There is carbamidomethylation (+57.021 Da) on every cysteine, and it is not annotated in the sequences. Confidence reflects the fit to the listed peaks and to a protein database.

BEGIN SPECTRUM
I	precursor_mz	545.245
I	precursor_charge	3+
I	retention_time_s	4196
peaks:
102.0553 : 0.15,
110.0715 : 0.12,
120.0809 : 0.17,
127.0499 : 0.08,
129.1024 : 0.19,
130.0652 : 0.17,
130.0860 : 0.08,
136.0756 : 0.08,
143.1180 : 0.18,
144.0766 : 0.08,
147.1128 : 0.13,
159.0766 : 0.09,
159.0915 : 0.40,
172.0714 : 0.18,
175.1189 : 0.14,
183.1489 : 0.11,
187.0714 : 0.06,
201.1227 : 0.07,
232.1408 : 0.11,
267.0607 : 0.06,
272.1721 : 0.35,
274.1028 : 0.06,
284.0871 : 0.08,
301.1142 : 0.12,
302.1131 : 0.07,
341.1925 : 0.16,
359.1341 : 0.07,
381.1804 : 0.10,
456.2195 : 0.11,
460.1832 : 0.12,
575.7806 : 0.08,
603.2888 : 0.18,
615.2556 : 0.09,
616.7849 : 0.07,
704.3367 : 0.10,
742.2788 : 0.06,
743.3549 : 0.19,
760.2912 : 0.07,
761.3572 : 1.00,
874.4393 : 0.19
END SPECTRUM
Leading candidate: NGETGDWIGTFDGHK [high, 99%]
Formula: C71H100N20O25 | Monoisotopic mass: 1632.7168 Da | Protein: Serine-threonine kinase receptor-associated protein (AXG93_868s1270, A0A176VK06) | Residues: 47-61 | Precursor neutral mass: 1632.713 Da | Order not shown by the fragments: N1-G2, G5-W7, G13-H14
Labelled peaks: 102.0553 (E immonium), 110.0715 (H immonium), 120.0809 (F immonium), 129.1024 (y1-H2O), 130.0860 (y1-NH3), 144.0766 (a2), 147.1128 (y1), 159.0766 (int. TG), 159.0915 (W immonium), 172.0714 (b2), 187.0714 (int. GE), 274.1028 (int. TGD), 284.0871 (b3-NH3), 301.1142 (b3), 302.1131 (int. DW), 341.1925 (y3), 359.1341 (int. GDW), 381.1804 (y7++), 456.2195 (y4), 460.1832 (int. TGDW), 603.2888 (y5), 616.7849 (y11++), 704.3367 (y6), 742.2788 (b7-H2O), 760.2912 (b7), 761.3572 (y7), 874.4393 (y8)

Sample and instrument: Organism(s): Marchantia polymorpha. Sample details: run type: fraction series; material: thallus with rhizoids; pooled conditions: Tak-1, Tak-2, Mpfer-1, Mpmri-1; extract: strong cation exchange fractionation; fraction: SCX fraction 8. Cleaved with trypsin. The spectra come from Q Exactive Plus, and fragmentation was by HCD.